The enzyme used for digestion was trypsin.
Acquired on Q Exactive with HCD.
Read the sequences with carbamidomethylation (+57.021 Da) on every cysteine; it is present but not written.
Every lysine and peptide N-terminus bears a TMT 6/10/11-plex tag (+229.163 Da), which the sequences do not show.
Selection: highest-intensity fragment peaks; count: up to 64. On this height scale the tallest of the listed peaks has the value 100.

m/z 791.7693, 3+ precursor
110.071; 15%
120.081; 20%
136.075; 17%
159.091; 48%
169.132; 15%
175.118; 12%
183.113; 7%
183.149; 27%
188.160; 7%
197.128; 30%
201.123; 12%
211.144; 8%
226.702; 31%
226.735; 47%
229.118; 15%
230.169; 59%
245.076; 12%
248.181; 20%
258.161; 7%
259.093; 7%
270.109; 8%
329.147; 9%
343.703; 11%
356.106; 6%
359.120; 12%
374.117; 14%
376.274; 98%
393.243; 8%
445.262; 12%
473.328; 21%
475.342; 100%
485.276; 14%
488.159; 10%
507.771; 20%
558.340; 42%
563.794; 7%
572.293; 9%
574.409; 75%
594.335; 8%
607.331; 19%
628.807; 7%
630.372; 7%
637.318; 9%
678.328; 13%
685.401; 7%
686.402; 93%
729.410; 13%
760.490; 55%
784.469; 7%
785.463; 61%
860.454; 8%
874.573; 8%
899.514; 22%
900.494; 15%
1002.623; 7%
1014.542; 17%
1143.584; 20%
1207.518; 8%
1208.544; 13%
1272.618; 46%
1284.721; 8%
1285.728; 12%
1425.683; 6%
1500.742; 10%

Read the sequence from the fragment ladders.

With a charge of 3+, the precursor at m/z 791.7693 amounts to 2372.286 Da as a neutral molecule.

Starting from water plus a proton (19.018), the y series reads from the C-terminus:
y1 376.274: +357.256 = K(+229.16)
y2 475.342: +99.068 = V
y3 574.409: +99.067 = V
y4 760.490: +186.081 = W
y6 1002.623: +242.133 = a gap consistent with E + L/I
Last y ion to whole peptide (MH+): 1370.67 = an unresolved gap

b ions read from the N-terminal end; the starting point is a proton (1.007):
b2 445.262: +444.255 = a gap consistent with N + T, or Q + S, after taking off the terminal +229.16
b3 558.340: +113.078 = L/I
b4 686.402: +128.062 = Q
b5 785.463: +99.061 = V
b6 899.514: +114.051 = N
b7 1014.542: +115.028 = D
b8 1143.584: +129.042 = E
b9 1272.618: +129.034 = E
b11 1500.742: +228.124 = a gap consistent with D + L/I, or E + V

From b 1272.618, y 1002.623 and the neutral mass: 99.06 = V
From b 1500.742, y 1002.623 and the neutral mass: 129.06 = E
From b 1500.742, y 760.490 and the neutral mass: 113.07 = L/I

Partial sequence: <444.255>LQVNDEEVELWVVK. L stands for leucine or isoleucine, which have the same mass.

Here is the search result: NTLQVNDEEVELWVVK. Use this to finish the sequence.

- [+229.1629]-NT: calculated 444.254, observed 444.255
Its calculated mass is 2372.299 Da, and the precursor gives 2372.286.

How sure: secure, 99%
Peaks accounted for:
475.342 y2
376.274 y1
686.402 b4
574.409 y3
785.463 b5
230.169 whole tag
760.490 y4
159.091 Imm-W
1272.618 b9
558.340 b3
899.514 b6
1143.584 b8
1014.542 b7
229.118 internal-EV
374.117 internal-DEE
201.123 internal-EV-CO
445.262 b2
245.076 internal-DE
359.120 internal-NDE
1500.742 b11
488.159 internal-NDEE
329.147 internal-VND
1002.623 y6
259.093 internal-EE
356.106 internal-DEE-H2O